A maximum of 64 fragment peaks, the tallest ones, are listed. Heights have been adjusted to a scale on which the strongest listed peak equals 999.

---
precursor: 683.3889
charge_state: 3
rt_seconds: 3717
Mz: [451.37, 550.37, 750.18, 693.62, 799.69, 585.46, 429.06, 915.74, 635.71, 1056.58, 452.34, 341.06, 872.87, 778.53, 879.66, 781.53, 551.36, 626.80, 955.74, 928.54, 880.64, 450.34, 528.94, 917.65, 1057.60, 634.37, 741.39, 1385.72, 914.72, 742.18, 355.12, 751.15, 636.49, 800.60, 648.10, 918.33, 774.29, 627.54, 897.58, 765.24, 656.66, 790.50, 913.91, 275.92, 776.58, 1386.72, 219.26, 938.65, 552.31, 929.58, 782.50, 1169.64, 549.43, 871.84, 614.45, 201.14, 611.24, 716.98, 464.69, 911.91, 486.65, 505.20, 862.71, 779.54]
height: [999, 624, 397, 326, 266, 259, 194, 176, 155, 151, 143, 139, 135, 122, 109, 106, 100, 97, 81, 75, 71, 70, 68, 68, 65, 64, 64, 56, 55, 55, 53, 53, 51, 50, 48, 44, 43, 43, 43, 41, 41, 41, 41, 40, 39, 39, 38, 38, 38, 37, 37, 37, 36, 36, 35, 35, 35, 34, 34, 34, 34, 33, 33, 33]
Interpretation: [iTRAQ8plex]-EAEFFQLTDLVK[iTRAQ8plex]
Confidence: 0.99
Error: -0.1 ppm; Matched intensity: 69%; Cleavages seen: 10 of 11; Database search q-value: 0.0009; Residues the ladder does not order: E1-A2
Peak annotations: [(275.92, "y2(2+)"), (451.37, "y1"), (452.34, "y1 isotope"), (505.20, "b2"), (528.94, "b6(2+)"), (550.37, "y2"), (551.36, "y2 isotope"), (585.46, "b7(2+)"), (626.80, "b8-H2O(2+)"), (634.37, "b3"), (635.71, "b8(2+)"), (693.62, "b9(2+)"), (750.18, "b10(2+)"), (778.53, "y4"), (779.54, "y4 isotope"), (781.53, "b4"), (782.50, "b4 isotope"), (790.50, "b11-H2O(2+)"), (799.69, "b11(2+)"), (879.66, "y5"), (880.64, "y5 isotope"), (928.54, "b5"), (929.58, "b5 isotope"), (1056.58, "b6"), (1057.60, "b6 isotope"), (1169.64, "b7"), (1385.72, "b9"), (1386.72, "b9 isotope")]

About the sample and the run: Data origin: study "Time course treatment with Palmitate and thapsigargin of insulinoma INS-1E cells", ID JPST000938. Species: Rattus rattus. The digesting enzyme was trypsin. For these measurements the instrument was LTQ Orbitrap Velos and fragmentation was done by CID. Fragment masses are of low resolution, good to about 0.5 m/z.